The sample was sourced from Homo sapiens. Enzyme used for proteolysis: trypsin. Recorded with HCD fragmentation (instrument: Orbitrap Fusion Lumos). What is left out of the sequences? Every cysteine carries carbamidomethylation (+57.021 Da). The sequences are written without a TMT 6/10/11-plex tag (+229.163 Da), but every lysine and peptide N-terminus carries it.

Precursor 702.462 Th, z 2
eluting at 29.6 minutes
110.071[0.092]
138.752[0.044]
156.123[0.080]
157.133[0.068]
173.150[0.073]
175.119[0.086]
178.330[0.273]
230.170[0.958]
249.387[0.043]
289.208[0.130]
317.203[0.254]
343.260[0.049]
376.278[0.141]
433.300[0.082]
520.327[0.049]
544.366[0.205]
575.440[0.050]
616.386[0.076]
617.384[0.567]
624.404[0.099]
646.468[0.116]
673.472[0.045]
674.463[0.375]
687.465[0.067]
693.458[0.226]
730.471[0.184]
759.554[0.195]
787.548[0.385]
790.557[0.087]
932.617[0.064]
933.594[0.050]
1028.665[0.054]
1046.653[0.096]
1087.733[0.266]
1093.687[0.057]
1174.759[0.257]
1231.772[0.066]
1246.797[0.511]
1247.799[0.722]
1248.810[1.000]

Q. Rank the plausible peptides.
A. SKLPSGK (prob. 0.99)

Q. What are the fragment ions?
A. 230.170 (cleaved tag); 289.208 (a1); 317.203 (b1); 376.278 (y1); 433.300 (y2); 520.327 (y3); 544.366 (y6(2+)); 617.384 (y4); 646.468 (a2); 674.463 (b2); 693.458 (prec-H2O(2+)); 730.471 (y5); 759.554 (a3); 787.548 (b3); 1028.665 (b6); 1087.733 (y6)

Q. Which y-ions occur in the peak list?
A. y1, y2, y3, y4, y5 and y6.

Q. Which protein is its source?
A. Cytoplasmic dynein 1 light intermediate chain 2 (DYNC1LI2, O43237), residues 49 to 55.

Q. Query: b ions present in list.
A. b1, b2, b3 and b6.